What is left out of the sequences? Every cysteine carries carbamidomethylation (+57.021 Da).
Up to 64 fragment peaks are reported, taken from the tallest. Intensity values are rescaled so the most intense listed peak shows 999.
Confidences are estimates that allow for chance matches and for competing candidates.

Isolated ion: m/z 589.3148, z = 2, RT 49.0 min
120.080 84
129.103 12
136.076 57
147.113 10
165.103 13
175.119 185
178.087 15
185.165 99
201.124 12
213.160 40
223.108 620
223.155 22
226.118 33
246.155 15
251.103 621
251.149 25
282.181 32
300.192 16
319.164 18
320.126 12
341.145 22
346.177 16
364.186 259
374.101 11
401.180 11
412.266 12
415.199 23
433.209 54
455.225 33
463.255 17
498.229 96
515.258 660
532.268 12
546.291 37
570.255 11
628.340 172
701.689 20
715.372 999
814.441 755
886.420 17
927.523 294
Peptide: SYIVSLPQDR [99%]
Mods: none | Molecular formula: C52H84N14O17 | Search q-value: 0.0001 | Protein: Aminopeptidase N (M1AAP, O96935) | Residues: 822-831 | Measured neutral mass: 1176.615 Da | Order not shown by the fragments: S1-Y2, P7-D9
Fragment annotation: {"136.076": "immonium Y", "175.119": "y1", "185.165": "internal-IV-CO", "201.124": "internal-SL", "213.160": "internal-IV", "223.108": "a2", "226.118": "internal-PQ", "251.103": "b2", "282.181": "internal-IVS-H2O", "300.192": "internal-IVS", "341.145": "internal-PQD", "346.177": "b3-H2O", "364.186": "b3", "401.180": "y3-NH3", "463.255": "b4", "498.229": "y4-NH3", "515.258": "y4", "628.340": "y5", "715.372": "y6", "814.441": "y7", "927.523": "y8"}

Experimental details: Sample: Plasmodium falciparum 3D7. Conditions of this sample: strain: 3D7; material: schizont-stage parasites (saponin-lysed infected erythrocytes); treatment: vehicle (DMSO); time: 11 hours labelling, 34 to 45 hours post-invasion; medium: RPMI 1640 with Albumax II; extract: YnMyr-labelled proteins, neutravidin enriched. Digestion of the proteins employed trypsin. Which instrument? Q Exactive.